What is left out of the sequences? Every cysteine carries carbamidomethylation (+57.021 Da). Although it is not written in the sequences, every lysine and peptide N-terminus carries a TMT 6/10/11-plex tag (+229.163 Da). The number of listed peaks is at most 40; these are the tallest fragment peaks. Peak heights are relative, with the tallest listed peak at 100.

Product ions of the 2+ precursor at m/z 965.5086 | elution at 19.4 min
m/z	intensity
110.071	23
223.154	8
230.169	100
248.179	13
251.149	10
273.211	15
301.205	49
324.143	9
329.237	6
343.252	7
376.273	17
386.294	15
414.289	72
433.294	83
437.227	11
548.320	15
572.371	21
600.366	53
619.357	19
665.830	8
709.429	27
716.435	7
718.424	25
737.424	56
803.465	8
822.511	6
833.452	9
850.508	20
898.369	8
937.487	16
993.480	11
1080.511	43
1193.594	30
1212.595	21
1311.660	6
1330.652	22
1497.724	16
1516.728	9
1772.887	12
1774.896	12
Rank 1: ALWHLSCDVADGK - 0.99
Formula: C80[13C]8H138N20[15N]2O24S; Theoretical neutral mass: 1929.0184 Da; Precursor error: -8.2 ppm; Matched intensity: 90%; Order not shown by the fragments: none
Fragment assignments:
110.071	Imm-H
223.154	internal HL-CO
230.169	whole tag
251.149	internal HL
273.211	a1
301.205	b1
324.143	internal WH
376.273	y1
386.294	a2
414.289	b2
433.294	y2
437.227	internal LWH
548.320	y3
572.371	a3
600.366	b3
619.357	y4
665.830	y10++
709.429	a4
718.424	y5
737.424	b4
822.511	a5
833.452	y6
850.508	b5
993.480	y7
1080.511	y8
1193.594	y9
1212.595	b8
1311.660	b9
1330.652	y10
1497.724	b11
1516.728	y11

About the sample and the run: Protein cleavage by trypsin. MS2 fragmentation method: HCD.